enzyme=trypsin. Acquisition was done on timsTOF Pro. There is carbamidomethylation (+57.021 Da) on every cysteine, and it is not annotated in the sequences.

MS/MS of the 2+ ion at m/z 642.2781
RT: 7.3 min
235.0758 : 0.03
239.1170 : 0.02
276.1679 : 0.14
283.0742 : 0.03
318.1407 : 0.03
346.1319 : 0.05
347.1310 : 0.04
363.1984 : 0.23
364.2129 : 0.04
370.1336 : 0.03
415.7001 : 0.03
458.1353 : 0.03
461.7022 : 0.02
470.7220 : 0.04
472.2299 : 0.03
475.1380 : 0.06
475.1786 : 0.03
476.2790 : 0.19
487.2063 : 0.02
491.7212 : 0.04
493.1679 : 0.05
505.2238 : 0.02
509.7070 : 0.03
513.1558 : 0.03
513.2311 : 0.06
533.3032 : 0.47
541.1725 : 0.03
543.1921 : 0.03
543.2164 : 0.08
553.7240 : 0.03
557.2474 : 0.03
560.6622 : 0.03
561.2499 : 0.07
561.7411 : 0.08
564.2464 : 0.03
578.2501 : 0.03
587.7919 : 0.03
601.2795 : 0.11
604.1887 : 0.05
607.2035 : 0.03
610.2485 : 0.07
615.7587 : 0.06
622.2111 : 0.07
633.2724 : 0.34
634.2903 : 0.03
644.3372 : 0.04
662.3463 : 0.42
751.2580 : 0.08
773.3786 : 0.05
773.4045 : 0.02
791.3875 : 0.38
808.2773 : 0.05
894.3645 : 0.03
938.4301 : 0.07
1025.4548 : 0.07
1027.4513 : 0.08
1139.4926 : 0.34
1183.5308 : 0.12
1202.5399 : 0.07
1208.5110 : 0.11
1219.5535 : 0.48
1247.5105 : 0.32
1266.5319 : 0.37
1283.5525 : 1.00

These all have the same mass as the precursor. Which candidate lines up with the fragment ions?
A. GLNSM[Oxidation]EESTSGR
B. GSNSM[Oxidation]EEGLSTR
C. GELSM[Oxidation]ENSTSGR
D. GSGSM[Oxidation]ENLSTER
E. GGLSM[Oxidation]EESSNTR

(B)
A count of matched b and y ions gives 0 for A, 15 for B, 0 for C, 1 for D and 2 for E.

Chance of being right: 99%
Ions assigned: 276.17 (y2) | 363.20 (y3) | 476.28 (y4) | 533.30 (y5) | 662.35 (y6) | 791.39 (y7) | 938.43 (y8) | 1025.45 (y9) | 513.23 (y9 2+) | 1139.49 (y10) | 346.13 (b4) | 493.17 (b5) | 622.21 (b6) | 751.26 (b7) | 808.28 (b8) | 644.34 (y6-H2O) | 773.38 (y7-H2O) | 561.25 (y10-H2O 2+) | 561.74 (y10-NH3 2+) | 1208.51 (y11-H2O) | 318.14 (a4) | 633.27 (parent-H2O 2+) | 1283.55 (parent) | 235.08 (int SM[Oxidation])